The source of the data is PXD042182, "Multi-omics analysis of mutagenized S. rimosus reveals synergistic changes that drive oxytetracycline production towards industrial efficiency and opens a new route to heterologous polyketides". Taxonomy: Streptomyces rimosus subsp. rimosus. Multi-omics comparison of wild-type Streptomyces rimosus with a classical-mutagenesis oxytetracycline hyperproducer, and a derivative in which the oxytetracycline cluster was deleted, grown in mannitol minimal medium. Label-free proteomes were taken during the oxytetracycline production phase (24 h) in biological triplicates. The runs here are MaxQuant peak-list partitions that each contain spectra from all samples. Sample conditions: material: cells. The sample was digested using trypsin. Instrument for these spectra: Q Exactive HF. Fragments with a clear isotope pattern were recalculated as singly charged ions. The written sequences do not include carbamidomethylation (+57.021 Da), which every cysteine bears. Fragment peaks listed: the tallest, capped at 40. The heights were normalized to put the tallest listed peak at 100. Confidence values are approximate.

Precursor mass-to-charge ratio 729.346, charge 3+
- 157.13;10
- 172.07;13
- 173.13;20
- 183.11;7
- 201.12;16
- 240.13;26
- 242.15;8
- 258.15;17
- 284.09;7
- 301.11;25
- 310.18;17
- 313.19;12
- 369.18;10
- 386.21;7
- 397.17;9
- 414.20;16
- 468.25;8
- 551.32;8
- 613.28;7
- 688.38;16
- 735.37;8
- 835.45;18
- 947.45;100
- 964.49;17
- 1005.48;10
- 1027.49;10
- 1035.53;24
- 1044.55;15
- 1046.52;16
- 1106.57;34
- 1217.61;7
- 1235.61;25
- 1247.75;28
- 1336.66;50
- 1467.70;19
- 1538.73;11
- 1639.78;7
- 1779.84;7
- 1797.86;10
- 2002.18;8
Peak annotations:
y2 +YK 310.18
y4 +QI 551.32
y5 +H 688.38
y6 +F 835.45
y7 +E 964.49
y8 +A 1035.53
y9 +A 1106.57
y10 +E 1235.61
y11 +T 1336.66
y12 +M 1467.70
y13 +A 1538.73
y14 +T 1639.78
y16 +TG 1797.86
b2 +LS 201.12
b3 +G 258.15
y10-18 1217.61
y16-18 1779.84
b2-18 183.11
b3-18 240.13
a2 173.13
int(QI) 242.15
Best hit: LSGMTGTAMTEAAEFHQIYK (confidence 99%)
Modified residues: none; Elemental formula: C95H148N24O31S2; Explained intensity: 53%; Backbone bonds with an ion: 15 of 19; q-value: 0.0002; Protein: Protein translocase subunit SecA (secA, A0ABY3Z7G9); Residues: 379-398